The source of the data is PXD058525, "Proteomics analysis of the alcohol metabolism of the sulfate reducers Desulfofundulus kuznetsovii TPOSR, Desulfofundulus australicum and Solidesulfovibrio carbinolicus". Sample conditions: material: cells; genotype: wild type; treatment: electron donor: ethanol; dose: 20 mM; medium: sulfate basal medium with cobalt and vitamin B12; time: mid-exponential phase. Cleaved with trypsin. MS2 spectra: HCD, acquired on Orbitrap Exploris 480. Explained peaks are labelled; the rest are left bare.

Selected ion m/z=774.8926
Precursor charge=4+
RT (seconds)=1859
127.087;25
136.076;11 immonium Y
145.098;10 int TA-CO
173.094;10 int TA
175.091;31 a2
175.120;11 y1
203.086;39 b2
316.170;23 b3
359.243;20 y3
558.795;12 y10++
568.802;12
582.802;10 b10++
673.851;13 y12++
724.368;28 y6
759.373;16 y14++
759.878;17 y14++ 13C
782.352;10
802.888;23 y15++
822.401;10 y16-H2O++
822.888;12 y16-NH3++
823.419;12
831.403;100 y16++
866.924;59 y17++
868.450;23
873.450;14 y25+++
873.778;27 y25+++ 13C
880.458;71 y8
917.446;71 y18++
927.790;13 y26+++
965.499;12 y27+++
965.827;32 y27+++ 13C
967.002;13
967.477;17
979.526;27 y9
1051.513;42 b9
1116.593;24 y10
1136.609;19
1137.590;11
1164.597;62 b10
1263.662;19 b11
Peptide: AMLYPRDFGIVTAGSGNTEHVGVSYDALR (high, 99%)
Mods: none | Theoretical neutral mass: 3095.5135 Da | Precursor mass error: +9.0 ppm | Matched intensity: 86% | Bond coverage: 17 of 28 | From protein: FMN-binding glutamate synthase family protein (C3Y92_08075, A0A4P6HPT4) | Location: 47-75 | Precursor neutral mass: 3095.541 Da | Order not shown by the fragments: A1-M2, P5-G9, G16-N17, T18-E19, G22-V23, S24-D26, A27-L28